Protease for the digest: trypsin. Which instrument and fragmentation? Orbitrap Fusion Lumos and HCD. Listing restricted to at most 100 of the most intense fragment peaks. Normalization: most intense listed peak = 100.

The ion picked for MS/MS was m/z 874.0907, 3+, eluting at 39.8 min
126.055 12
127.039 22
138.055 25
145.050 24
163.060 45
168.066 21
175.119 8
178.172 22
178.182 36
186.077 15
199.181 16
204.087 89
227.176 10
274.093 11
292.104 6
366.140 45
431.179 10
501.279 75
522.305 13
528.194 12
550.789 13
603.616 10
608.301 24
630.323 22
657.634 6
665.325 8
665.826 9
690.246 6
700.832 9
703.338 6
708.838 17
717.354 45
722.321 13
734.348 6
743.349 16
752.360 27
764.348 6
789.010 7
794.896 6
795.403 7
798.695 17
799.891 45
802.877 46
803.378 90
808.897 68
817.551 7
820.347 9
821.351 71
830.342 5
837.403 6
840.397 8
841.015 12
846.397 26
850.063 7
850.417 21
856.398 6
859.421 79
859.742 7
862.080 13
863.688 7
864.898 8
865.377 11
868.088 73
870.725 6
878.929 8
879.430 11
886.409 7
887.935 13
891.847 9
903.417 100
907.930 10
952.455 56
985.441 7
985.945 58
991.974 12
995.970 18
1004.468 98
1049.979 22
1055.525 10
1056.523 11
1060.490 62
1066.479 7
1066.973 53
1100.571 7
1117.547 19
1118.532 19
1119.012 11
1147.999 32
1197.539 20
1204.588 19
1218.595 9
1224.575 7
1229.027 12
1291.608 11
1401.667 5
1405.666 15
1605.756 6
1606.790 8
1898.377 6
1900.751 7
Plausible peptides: unidentified